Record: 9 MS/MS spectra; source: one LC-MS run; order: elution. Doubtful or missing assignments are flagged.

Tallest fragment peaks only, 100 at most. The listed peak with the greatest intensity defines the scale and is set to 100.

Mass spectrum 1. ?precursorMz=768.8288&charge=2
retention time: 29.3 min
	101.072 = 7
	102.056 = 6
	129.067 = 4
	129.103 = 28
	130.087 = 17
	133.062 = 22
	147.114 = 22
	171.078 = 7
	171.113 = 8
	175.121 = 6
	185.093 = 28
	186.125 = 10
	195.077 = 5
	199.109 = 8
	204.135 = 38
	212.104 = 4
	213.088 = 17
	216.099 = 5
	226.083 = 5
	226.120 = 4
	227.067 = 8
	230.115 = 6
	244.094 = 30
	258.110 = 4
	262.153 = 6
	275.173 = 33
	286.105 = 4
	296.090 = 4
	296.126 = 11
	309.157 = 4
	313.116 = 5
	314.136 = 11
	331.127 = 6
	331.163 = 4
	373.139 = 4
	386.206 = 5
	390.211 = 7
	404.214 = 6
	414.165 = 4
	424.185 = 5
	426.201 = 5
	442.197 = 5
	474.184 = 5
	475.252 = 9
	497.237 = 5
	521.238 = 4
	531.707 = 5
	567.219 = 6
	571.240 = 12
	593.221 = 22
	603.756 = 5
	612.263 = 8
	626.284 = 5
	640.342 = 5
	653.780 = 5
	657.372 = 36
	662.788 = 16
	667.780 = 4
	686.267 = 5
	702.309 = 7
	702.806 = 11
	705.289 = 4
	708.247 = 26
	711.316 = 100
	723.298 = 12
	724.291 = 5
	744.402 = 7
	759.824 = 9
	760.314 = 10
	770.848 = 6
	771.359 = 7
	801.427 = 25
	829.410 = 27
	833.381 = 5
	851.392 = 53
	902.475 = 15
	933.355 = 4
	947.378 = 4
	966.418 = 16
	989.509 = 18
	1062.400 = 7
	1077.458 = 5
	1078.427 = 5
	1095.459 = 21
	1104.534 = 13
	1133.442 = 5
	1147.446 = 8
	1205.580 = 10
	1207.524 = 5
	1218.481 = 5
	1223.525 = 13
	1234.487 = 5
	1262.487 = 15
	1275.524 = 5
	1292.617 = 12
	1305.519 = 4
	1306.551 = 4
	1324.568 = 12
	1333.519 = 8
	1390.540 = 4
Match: DPTQEDPQEAEAGK plus a sodium ion in place of a proton (+21.982 Da), site not determined
P(correct): 0.90
Species: Candida albicans
Identified fragments:
| m/z | ion |
|---|---|
| 147.114 | y1 +K |
| 204.135 | y2 +G |
| 275.173 | y3 +A |
| 404.214 | y4 +E |
| 475.252 | y5 +A |
| 626.284 | y6 +E(+21.98) |
| 851.392 | y8 +PQ |
| 426.201 | y8++ |
| 966.418 | y9 +D |
| 1095.459 | y10 +E |
| 1223.525 | y11 +Q |
| 612.263 | y11++ |
| 1324.568 | y12 +T |
| 662.788 | y12++ |
| 711.316 | y13++ +P |
| 213.088 | b2 +DP |
| 314.136 | b3 +T |
| 442.197 | b4 +Q |
| 571.240 | b5 +E |
| 686.267 | b6 +D |
| 1062.400 | b9 +PQE(+21.98) |
| 1133.442 | b10 +A |
| 1262.487 | b11 +E |
| 1333.519 | b12 +A |
| 1390.540 | b13 +G |
| 129.103 | y1-H2O |
| 130.087 | y1-NH3 |
| 186.125 | y2-H2O |
| 386.206 | y4-H2O |
| 833.381 | y8-H2O |
| 1077.458 | y10-H2O |
| 1078.427 | y10-NH3 |
| 603.756 | y11-NH3++ |
| 1306.551 | y12-H2O |
| 653.780 | y12-H2O++ |
| 702.309 | y13-H2O++ |
| 702.806 | y13-NH3++ |
| 195.077 | b2-H2O |
| 296.126 | b3-H2O |
| 424.185 | b4-H2O |
| 185.093 | a2 |
| 1234.487 | a11 |
| 759.824 | parent-H2O++ |
| 760.314 | parent-NH3++ |
| 129.067 | internal AG |
| 171.113 | internal PT-CO |
| 199.109 | internal PT |
| 212.104 | internal TQ-H2O |
| 226.120 | internal PQ |
| 230.115 | internal TQ |
| 258.110 | internal QE |
| 373.139 | internal QED |
| 474.184 | internal TQED |
| 101.072 | immonium Q |
| 102.056 | immonium E |

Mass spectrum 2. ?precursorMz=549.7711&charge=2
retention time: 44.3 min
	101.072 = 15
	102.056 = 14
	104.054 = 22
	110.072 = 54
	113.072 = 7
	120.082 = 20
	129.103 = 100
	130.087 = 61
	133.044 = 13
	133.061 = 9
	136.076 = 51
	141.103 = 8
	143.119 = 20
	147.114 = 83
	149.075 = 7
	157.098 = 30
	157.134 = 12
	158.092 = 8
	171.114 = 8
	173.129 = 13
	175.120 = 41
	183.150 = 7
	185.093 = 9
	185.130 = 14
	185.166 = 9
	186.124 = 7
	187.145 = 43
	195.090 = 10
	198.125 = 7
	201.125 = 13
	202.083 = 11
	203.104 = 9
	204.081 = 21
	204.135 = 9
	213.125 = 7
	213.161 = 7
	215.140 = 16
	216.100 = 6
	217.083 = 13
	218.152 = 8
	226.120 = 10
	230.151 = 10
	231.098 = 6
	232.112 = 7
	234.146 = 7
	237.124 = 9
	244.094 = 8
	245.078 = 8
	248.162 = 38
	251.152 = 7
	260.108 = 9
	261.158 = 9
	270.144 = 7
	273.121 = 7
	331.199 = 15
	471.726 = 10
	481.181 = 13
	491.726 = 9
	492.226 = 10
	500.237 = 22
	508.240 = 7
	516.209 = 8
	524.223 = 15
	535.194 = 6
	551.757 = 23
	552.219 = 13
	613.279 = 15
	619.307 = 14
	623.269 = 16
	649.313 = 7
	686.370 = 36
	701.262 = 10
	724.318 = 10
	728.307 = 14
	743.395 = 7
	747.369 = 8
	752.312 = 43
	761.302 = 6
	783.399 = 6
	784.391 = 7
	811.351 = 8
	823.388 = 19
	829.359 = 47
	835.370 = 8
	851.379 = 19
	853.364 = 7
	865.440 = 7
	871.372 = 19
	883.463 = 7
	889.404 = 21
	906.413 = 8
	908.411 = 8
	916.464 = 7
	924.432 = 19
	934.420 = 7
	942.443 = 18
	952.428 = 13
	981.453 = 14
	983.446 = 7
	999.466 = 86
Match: VGLTDDEVTK plus a sodium ion in place of a proton (+21.982 Da), site not determined
P(correct): 0.90
Identified fragments:
| m/z | ion |
|---|---|
| 147.114 | y1 +K |
| 248.162 | y2 +T |
| 613.279 | y5 +D(+21.98)EV |
| 728.307 | y6 +D |
| 829.359 | y7 +T |
| 942.443 | y8 +L |
| 471.726 | y8++ |
| 999.466 | y9 +G |
| 500.237 | y9++ |
| 157.098 | b2 +VG |
| 623.269 | b6 |
| 752.312 | b7 +E |
| 851.379 | b8 +V |
| 952.428 | b9 +T |
| 130.087 | y1-NH3 |
| 230.151 | y2-H2O |
| 811.351 | y7-H2O |
| 924.432 | y8-H2O |
| 981.453 | y9-H2O |
| 491.726 | y9-NH3++ |
| 934.420 | b9-H2O |
| 129.103 | a2 |
| 724.318 | a7 |
| 823.388 | a8 |
| 143.119 | internal GL-CO |
| 171.114 | internal GL |
| 173.129 | internal VT-CO |
| 187.145 | internal LT-CO |
| 201.125 | internal VT |
| 215.140 | internal LT |
| 217.083 | internal TD |
| 102.056 | immonium E |
| 492.226 | y9-NH3++ 13C |

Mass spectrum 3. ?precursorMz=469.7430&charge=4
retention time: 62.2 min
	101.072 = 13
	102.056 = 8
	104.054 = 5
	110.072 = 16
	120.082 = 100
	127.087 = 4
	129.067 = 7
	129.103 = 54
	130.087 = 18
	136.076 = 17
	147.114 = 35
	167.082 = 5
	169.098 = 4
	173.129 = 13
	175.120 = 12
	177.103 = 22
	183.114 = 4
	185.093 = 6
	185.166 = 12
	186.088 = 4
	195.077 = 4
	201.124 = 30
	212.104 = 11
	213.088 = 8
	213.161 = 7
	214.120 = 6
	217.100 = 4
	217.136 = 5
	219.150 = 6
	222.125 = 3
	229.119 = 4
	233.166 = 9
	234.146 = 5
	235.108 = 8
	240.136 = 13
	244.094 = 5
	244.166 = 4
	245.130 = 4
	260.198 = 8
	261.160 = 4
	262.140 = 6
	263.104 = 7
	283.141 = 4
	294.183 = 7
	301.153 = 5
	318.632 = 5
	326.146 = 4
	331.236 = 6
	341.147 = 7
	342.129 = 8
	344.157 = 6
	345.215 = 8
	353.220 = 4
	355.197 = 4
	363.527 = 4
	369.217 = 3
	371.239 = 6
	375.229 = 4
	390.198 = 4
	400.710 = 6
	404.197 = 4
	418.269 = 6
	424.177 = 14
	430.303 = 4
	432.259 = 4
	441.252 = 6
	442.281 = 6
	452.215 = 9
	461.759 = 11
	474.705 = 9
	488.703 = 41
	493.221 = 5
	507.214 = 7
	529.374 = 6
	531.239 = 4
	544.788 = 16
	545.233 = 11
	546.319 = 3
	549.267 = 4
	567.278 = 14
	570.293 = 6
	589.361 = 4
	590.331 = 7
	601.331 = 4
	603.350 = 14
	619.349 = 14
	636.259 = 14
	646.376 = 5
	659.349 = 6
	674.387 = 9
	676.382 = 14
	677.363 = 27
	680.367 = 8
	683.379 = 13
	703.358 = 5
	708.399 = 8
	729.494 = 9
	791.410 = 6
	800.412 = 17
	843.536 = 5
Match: HSMHE(+14.02)PNELLAGGASAIK
P(correct): 0.55
Other candidates: none of these - 0.45
Identified fragments:
| m/z | ion |
|---|---|
| 147.114 | y1 +K |
| 260.198 | y2 +I |
| 331.236 | y3 +A |
| 418.269 | y4 +S |
| 603.350 | y7 +GGA |
| 674.387 | y8 +A |
| 636.259 | b5 |
| 318.632 | b5++ |
| 424.177 | b7++ +PN |
| 488.703 | b8++ +E |
| 129.103 | y1-H2O |
| 130.087 | y1-NH3 |
| 201.124 | y4-NH3++ |
| 683.379 | y14-H2O++ |
| 186.088 | internal AGG |
| 341.147 | internal PNE |
| 102.056 | immonium E |
| 104.054 | immonium M |
| 110.072 | immonium H |

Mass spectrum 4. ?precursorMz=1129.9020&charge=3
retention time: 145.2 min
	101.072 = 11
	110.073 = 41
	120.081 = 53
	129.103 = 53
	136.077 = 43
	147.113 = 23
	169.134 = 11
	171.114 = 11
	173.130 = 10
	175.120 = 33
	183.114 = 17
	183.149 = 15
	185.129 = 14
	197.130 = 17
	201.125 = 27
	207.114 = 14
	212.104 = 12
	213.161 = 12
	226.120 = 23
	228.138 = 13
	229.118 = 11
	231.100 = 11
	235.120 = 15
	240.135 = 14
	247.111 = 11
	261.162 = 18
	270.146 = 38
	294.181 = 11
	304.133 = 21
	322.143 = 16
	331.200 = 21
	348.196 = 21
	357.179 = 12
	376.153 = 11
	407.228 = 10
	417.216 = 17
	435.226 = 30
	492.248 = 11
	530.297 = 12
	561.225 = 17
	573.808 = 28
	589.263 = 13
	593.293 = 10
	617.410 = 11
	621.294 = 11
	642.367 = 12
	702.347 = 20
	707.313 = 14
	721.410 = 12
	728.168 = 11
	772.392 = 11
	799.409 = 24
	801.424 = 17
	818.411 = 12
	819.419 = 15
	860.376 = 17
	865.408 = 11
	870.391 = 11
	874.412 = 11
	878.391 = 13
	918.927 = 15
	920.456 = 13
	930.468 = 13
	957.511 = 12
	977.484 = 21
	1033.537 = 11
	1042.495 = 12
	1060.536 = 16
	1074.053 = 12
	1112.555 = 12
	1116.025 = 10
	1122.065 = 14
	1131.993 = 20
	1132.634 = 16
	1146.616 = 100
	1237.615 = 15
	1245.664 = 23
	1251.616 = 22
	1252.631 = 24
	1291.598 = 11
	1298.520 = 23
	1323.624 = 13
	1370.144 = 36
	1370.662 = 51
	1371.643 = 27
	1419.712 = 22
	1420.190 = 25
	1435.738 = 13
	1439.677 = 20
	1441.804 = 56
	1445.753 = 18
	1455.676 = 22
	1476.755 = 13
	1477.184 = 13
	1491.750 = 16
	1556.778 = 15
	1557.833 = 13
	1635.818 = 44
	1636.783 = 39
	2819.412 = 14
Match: LSSFLVGTDDQFDFEKDPVVPHIQSFVYR isolated at M+2
P(correct): 0.55
Other candidates: LSSFLVGTDDQ(+0.98)FDFEKDPVVPHIQSFVYR isolated at M+1 - 0.35
Species: Candida albicans
Identified fragments, assuming the first:
| m/z | ion |
|---|---|
| 175.120 | y1 +R |
| 799.409 | y6 |
| 1146.616 | y9 +PHI |
| 573.808 | y9++ |
| 1245.664 | y10 +V |
| 1441.804 | y12 +PV |
| 721.410 | y12++ |
| 1370.144 | y23++ |
| 1419.712 | y24++ +V |
| 1636.783 | y28++ |
| 201.125 | b2 +LS |
| 435.226 | b4 +SF |
| 920.456 | b9 |
| 1237.615 | b22++ |
| 183.114 | b2-H2O |
| 270.146 | b3-H2O |
| 417.216 | b4-H2O |
| 530.297 | b5-H2O |
| 173.130 | a2 |
| 407.228 | a4 |
| 304.133 | internal SSF-H2O |
| 322.143 | internal SSF |
| 348.196 | internal SFL |
| 101.072 | immonium Q |
| 110.073 | immonium H |
| 120.081 | immonium F |
| 136.077 | immonium Y |

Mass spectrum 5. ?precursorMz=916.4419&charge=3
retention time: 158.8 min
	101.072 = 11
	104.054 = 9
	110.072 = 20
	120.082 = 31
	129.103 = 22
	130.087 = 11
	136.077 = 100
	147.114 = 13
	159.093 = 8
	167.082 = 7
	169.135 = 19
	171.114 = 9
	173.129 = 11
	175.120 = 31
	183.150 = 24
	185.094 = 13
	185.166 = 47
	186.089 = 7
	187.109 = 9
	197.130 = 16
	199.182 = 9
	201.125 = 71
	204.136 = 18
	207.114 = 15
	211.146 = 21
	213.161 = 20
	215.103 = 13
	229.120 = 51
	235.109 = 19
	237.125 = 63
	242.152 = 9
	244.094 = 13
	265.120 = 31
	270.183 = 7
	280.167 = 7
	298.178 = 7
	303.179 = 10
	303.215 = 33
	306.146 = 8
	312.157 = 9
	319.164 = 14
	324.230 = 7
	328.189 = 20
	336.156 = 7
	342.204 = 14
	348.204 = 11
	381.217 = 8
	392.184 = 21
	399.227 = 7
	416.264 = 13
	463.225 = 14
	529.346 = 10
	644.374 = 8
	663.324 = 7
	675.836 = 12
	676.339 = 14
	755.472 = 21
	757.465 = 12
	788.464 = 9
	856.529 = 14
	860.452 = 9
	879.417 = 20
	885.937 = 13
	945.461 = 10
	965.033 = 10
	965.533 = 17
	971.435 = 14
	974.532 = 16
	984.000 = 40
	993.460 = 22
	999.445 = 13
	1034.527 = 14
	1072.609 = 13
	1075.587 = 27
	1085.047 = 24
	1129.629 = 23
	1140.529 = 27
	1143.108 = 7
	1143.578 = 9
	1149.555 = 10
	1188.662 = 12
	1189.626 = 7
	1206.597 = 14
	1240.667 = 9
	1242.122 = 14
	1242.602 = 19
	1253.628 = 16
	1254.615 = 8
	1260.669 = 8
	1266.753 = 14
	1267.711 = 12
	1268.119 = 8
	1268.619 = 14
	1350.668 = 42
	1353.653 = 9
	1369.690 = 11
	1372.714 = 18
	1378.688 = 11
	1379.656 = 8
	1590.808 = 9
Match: unidentified

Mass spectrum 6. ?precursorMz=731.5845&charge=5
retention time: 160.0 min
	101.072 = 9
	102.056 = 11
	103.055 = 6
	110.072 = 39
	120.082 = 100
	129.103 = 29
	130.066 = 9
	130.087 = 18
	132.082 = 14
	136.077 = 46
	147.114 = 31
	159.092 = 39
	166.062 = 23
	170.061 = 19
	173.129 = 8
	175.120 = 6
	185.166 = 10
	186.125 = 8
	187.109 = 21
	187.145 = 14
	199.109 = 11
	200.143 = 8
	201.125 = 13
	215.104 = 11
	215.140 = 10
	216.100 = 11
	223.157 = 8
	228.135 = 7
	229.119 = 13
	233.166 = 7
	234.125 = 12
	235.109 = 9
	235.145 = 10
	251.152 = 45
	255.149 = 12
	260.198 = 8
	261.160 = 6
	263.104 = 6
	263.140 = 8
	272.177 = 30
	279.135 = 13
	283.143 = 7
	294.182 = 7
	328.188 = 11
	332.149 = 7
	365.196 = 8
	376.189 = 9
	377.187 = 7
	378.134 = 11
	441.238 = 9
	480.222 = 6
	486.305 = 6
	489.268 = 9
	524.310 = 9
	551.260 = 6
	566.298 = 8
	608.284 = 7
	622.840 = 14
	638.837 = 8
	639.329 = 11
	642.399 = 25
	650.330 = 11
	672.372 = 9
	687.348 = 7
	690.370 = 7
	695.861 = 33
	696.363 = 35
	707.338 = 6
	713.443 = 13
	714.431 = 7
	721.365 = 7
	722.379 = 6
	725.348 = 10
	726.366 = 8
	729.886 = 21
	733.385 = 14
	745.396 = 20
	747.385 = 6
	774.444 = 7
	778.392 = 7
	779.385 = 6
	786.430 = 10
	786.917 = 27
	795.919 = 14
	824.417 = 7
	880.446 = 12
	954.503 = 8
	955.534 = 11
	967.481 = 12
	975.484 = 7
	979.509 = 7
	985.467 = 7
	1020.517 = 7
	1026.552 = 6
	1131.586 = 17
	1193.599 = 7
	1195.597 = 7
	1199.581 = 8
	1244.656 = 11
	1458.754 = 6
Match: IHNADVLIRDENVTIDDFIDVINDQHITYIK isolated at M+2
P(correct): 0.99
Modifications: none; Formula: C162H255N43O53; Calculated mass: 3650.8580 Da; Explained intensity: 58%; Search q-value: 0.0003; Species: Candida albicans; Order not shown by the fragments: I1-H2, A4-D5, L7-E11, I15-D17, N23-I27, T28-Y29
Identified fragments:
| m/z | ion |
|---|---|
| 147.114 | y1 +K |
| 260.198 | y2 +I |
| 524.310 | y4 +TY |
| 1131.586 | y9 |
| 566.298 | y9++ |
| 622.840 | y10++ +I |
| 672.372 | y11++ +V |
| 729.886 | y12++ +D |
| 786.430 | y13++ +I |
| 251.152 | b2 +IH |
| 365.196 | b3 +N |
| 551.260 | b5 +AD |
| 650.330 | b6 +V |
| 638.837 | b11++ |
| 695.861 | b12++ +N |
| 745.396 | b13++ +V |
| 795.919 | b14++ +T |
| 967.481 | b17++ +IDD |
| 129.103 | y1-H2O |
| 130.087 | y1-NH3 |
| 687.348 | b12-NH3++ |
| 786.917 | b14-H2O++ |
| 223.157 | a2 |
| 173.129 | internal VT-CO |
| 187.109 | internal DV-CO |
| 187.145 | internal TI-CO |
| 201.125 | internal VT |
| 215.104 | internal DV |
| 215.140 | internal TI |
| 228.135 | internal IN |
| 229.119 | internal ID |
| 233.166 | internal FI-CO |
| 235.109 | internal DF-CO |
| 261.160 | internal FI |
| 263.104 | internal DF |
| 328.188 | internal DVL |
| 376.189 | internal DFI |
| 378.134 | internal DDF |
| 101.072 | immonium Q |
| 102.056 | immonium E |
| 110.072 | immonium H |
| 120.082 | immonium F |
| 136.077 | immonium Y |
| 696.363 | b12++ 13C |

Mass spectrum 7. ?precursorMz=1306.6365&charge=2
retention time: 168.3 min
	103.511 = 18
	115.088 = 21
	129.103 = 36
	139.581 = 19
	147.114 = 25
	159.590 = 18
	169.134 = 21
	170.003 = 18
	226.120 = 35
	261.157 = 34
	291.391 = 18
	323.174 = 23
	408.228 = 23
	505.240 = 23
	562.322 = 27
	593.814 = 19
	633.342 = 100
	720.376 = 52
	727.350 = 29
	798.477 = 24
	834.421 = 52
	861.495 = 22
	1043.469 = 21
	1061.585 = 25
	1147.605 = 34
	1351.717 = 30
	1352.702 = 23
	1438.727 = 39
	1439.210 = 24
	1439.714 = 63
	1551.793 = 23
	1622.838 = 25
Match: LSMDGPVEC(+57.02)ALSGFSLLNSPQFNK isolated at M+1
P(correct): 0.90
Modifications: carbamidomethylation on C9; Formula: C114H179N29O37S2; Calculated mass: 2610.2458 Da; Explained intensity: 53%; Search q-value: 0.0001; Species: Candida albicans; Order not shown by the fragments: L1-C9, G13-F14, S15-L17, P20-Q21
Identified fragments:
| m/z | ion |
|---|---|
| 147.114 | y1 +K |
| 261.157 | y2 +N |
| 408.228 | y3 +F |
| 633.342 | y5 +PQ |
| 720.376 | y6 +S |
| 834.421 | y7 +N |
| 1147.605 | y10 +SLL |
| 1351.717 | y12 +GF |
| 1438.727 | y13 +S |
| 1551.793 | y14 +L |
| 1622.838 | y15 +A |
| 129.103 | y1-H2O |
| 226.120 | internal PQ |

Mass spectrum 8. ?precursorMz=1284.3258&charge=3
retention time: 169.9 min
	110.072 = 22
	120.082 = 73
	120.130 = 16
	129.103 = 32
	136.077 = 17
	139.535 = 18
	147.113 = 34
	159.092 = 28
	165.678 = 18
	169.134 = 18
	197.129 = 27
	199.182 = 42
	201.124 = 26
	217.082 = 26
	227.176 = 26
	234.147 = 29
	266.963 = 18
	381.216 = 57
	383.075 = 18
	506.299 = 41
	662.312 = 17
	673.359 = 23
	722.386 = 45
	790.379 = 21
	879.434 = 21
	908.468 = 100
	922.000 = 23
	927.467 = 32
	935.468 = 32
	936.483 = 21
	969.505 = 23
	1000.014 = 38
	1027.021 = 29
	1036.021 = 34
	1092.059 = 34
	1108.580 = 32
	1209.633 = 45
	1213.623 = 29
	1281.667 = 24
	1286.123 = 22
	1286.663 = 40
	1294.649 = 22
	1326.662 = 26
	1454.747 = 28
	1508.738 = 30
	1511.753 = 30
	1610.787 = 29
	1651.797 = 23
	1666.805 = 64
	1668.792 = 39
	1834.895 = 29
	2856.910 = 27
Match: LLELTHFDKDIQSESLEALGTNNATSIWNNLFSK isolated at M+2
P(correct): 0.80
Other candidates: LLELTHFDKDIQ(+0.98)SESLEALGTNNATSIWNNLFSK isolated at M+1 - 0.10
Species: Candida albicans
Identified fragments, assuming the first:
| m/z | ion |
|---|---|
| 147.113 | y1 +K |
| 234.147 | y2 +S |
| 381.216 | y3 +F |
| 722.386 | y6 +NNL |
| 908.468 | y7 +W |
| 1108.580 | y9 +SI |
| 1209.633 | y10 +T |
| 1508.738 | y13 +NNA |
| 1666.805 | y15 +GT |
| 227.176 | b2 +LL |
| 969.505 | b8 |
| 935.468 | b16++ |
| 1000.014 | b17++ +E |
| 1092.059 | b19++ +AL |
| 129.103 | y1-H2O |
| 1027.021 | b18-NH3++ |
| 199.182 | a2 |
| 201.124 | internal SL |
| 217.082 | internal SE |
| 110.072 | immonium H |
| 120.082 | immonium F |
| 159.092 | immonium W |

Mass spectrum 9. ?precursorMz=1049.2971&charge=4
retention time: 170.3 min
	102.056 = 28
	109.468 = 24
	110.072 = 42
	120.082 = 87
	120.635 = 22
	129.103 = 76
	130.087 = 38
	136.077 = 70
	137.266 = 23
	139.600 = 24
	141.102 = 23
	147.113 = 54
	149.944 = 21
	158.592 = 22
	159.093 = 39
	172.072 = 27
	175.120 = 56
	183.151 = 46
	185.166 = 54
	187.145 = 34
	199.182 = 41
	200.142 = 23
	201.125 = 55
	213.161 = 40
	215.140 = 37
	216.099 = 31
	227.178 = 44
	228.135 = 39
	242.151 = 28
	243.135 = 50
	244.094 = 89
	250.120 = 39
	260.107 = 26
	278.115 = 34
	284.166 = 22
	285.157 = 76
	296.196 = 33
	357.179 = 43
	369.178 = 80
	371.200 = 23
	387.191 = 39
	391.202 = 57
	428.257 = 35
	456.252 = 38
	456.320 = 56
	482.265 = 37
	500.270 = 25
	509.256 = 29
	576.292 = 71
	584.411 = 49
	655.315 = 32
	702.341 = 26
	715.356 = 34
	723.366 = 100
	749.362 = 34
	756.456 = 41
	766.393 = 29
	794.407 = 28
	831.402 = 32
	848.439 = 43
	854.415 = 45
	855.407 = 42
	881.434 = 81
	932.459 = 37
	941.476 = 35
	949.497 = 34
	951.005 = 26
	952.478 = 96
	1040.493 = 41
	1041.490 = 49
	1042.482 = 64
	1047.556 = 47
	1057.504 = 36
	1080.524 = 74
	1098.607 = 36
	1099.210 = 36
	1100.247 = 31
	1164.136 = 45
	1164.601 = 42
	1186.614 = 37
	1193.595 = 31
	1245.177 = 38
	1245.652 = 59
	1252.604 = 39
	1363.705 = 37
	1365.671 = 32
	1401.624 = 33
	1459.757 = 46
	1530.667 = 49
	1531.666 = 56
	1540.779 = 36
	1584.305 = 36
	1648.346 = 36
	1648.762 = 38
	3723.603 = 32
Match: IGDTINGLIESTC(+57.02)TEVYNETNKEIVTTVN(+0.98)NLGDKPIVK isolated at M+1
P(correct): 0.45
Other candidates: IGDTINGLIESTC(+57.02)TEVYNETNKEIVTTVNN(+0.98)LGDKPIVK isolated at M+1 - 0.35; none of these - 0.20
Identified fragments, assuming the first:
| m/z | ion |
|---|---|
| 147.113 | y1 +K |
| 456.320 | y4 +PIV |
| 584.411 | y5 +K |
| 756.456 | y7 +GD |
| 1098.607 | y10 +N(+0.98)NL |
| 1164.136 | y21++ |
| 1245.652 | y22++ +Y |
| 1540.779 | y27++ |
| 1584.305 | y28++ +S |
| 387.191 | b4 |
| 500.270 | b5 +I |
| 129.103 | y1-H2O |
| 130.087 | y1-NH3 |
| 369.178 | b4-H2O |
| 482.265 | b5-H2O |
| 102.056 | immonium E |
| 136.077 | immonium Y |

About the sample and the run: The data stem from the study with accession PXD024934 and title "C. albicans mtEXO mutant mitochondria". The sample derives from Candida albicans. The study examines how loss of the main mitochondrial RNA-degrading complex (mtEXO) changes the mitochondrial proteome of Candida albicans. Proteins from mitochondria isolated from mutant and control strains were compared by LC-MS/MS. Sample conditions: material: isolated mitochondria; extract: FASP trypsin digest. Proteins were digested with trypsin. Data were collected with HCD fragmentation on LTQ Orbitrap Elite.